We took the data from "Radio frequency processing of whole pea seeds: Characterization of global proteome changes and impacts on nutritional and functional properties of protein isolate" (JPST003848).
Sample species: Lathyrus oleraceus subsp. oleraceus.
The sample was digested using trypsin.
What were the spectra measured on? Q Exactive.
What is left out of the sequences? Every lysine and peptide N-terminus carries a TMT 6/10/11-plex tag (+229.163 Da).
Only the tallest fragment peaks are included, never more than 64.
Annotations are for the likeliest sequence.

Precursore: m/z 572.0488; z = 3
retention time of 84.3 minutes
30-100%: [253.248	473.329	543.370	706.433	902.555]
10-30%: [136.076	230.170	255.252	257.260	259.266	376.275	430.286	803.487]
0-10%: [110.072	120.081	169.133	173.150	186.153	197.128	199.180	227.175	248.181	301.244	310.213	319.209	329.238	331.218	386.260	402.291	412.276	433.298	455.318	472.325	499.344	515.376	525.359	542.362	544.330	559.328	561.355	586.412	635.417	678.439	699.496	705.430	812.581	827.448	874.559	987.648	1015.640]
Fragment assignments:
136.076,imm(Y)
169.133,internal PV-CO
197.128,internal PV
199.180,internal IL-CO
227.175,internal IL
230.170,whole tag
301.244,a1+
310.213,internal PVI
329.238,b1+
376.275,y1+
402.291,a2+
412.276,b2-H2O+
430.286,b2+
455.318,y2-H2O+
473.329,y2+
515.376,a3+
525.359,b3-H2O+
543.370,b3+
586.412,y3+
678.439,a4+
699.496,y4+
706.433,b4+
803.487,b5+
812.581,y5+
874.559,a6+
902.555,b6+
987.648,a7+
1015.640,b7+
Sequence: VTLYPVILLPK, probability 99%
Modified residues: only the fixed ones; Chemical formula: C79[13C]8H146N14[15N]2O18; Error: +2.1 ppm; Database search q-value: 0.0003; Taxon: Pisum sativum; Measured neutral mass: 1713.125 Da; Order taken from the database: none